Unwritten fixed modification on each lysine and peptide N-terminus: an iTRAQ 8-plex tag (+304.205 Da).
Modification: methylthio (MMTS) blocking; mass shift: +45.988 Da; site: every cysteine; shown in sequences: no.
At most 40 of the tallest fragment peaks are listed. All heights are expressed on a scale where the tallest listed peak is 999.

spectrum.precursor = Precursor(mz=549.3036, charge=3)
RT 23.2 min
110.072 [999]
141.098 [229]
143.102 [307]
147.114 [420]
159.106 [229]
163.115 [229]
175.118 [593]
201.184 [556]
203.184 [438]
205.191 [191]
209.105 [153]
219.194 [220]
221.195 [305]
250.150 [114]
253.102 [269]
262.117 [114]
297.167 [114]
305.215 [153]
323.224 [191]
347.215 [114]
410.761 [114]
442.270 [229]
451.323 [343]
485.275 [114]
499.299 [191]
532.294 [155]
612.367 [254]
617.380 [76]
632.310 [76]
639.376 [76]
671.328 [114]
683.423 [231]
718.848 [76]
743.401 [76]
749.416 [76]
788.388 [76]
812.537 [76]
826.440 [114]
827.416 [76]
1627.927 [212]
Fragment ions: 451.323 [y1], 826.440 [y4], 442.270 [b1], 499.299 [b2], 250.150 [b2^2], 683.423 [b4], 110.072 [immonium H], 305.215 [tag ion]
Peptide candidates:
#1 HGLAHDEMK [0.99]
Molecular formula: C57[13C]14H116N20[15N]2O20S
Share of listed intensity explained: 27%
Bonds covered: 5 of 8
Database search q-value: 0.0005
Source protein: Thyroid hormone receptor-associated protein 3 (THRAP3, Q9Y2W1)
Protein positions: 689-697
Taxon: Homo sapiens

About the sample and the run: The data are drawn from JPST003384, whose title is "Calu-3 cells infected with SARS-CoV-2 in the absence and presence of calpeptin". Sample source (organism): Homo sapiens. The sample: strain: Calu-3; material: cells. The digesting enzyme was trypsin. Instrument | TripleTOF 5600.